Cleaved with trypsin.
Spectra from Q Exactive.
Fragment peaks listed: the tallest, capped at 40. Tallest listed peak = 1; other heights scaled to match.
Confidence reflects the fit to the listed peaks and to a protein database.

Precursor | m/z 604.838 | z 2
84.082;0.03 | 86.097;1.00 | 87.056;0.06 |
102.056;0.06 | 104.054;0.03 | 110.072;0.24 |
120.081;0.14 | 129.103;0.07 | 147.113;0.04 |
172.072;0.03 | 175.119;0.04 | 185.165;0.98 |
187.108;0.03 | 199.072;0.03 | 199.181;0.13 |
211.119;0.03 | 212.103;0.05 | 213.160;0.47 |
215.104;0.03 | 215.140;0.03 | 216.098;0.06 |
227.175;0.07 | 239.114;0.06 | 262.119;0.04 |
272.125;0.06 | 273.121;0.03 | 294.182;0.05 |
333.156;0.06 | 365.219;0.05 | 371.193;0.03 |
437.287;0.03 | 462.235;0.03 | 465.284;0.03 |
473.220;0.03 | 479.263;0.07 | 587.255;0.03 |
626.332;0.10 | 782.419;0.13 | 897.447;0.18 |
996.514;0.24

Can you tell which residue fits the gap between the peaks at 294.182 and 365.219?
Difference 71.037, in line with alanine (A) (residue mass 71.037).

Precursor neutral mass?
The calculation (m/z − 1.00728) × 2 returns 1207.661 Da.

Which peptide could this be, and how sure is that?
VIVDGVFNAFK [near certain]

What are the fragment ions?
84.082	K-NH3 immonium
86.097	L/I immonium
87.056	N immonium
120.081	F immonium
129.103	y(1)-H2O+
147.113	y(1)+
185.165	a(2)+
187.108	internal VD-CO
213.160	b(2)+
215.104	internal VD
262.119	internal FN
272.125	internal VDG
294.182	y(2)+
333.156	internal FNA
365.219	y(3)+
371.193	internal VDGV
462.235	y(4)-NH3+
479.263	y(4)+
626.332	y(5)+
782.419	y(7)+
897.447	y(8)+
996.514	y(9)+